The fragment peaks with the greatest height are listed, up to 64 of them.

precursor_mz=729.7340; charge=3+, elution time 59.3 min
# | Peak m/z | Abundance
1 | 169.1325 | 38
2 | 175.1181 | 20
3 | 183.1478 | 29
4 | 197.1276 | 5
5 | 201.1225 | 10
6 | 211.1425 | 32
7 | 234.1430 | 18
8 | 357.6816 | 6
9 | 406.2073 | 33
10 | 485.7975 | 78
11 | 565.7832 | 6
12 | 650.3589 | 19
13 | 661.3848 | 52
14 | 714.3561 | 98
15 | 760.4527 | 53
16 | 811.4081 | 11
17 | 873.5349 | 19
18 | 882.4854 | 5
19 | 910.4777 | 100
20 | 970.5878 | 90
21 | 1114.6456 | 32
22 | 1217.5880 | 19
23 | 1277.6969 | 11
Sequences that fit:
#1 RPVM(+15.99)VDPVYGSPLVSQLVSK (secure, 99%)
Theoretical neutral mass: 2186.1769 Da
Bond coverage: 10 of 19
Measured neutral mass: 2186.180 Da
Peak labels:
* 169.1325 = int. PV-CO
* 183.1478 = int. PL-CO
* 197.1276 = int. PV
* 211.1425 = int. PL
* 234.1430 = y2
* 357.6816 = b6²⁺
* 406.2073 = b7²⁺
* 485.7975 = y9²⁺
* 565.7832 = b10²⁺
* 650.3589 = b6-CH4SO
* 661.3848 = y6
* 714.3561 = b6
* 760.4527 = y7
* 811.4081 = b7
* 873.5349 = y8
* 882.4854 = a8
* 910.4777 = b8
* 970.5878 = y9
* 1114.6456 = y11
* 1217.5880 = b11
* 1277.6969 = y12

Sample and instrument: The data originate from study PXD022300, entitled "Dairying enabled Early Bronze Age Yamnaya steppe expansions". Experimental condition: organism: Homo sapiens; material: dental calculus (ancient). Enzymatic digestion was performed using trypsin. Measured on Q Exactive HF.